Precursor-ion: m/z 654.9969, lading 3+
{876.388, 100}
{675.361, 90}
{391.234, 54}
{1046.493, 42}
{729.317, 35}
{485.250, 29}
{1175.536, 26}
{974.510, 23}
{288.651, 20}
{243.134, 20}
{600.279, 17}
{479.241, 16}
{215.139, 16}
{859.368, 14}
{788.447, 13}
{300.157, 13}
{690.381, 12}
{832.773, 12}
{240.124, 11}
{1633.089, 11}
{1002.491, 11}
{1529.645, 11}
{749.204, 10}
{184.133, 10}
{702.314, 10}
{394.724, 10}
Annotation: y3 +FYR (485.250); y4 +D (600.279); y5 +E (729.317); y6 +F (876.388); y8 +GI (1046.493); y9 +E (1175.536); b4 (479.241); b4^2+ (240.124); b5^2+ +P (288.651); b6 +V (675.361); b7 +L (788.447); b7^2+ (394.724); b9 +EG (974.510); y6-NH3 (859.368); int. LE-CO (215.139); int. LE (243.134); int. LEG (300.157); int. PPPV (391.234)
Leading candidate: HFPPPVLEGIFEDFYR
Probability correct: 99%
Could also be: none
PTMs: none
Molecular formula: C96H131N21O24
Error: +0.7 ppm
Cleavages seen: 10 of 15
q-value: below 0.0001
Source protein: Serine acetyltransferase (cysE, Q8KCI5)
Protein's organism: Chlorobaculum tepidum
Measured neutral mass: 1961.969 Da
Residues whose order the peaks leave open: H1-P4, F14-R16

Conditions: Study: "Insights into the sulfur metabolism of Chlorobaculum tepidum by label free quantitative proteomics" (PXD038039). Sample origin: Chlorobaculum tepidum TLS. The proteins had been digested by trypsin. Fragmentation was done with HCD.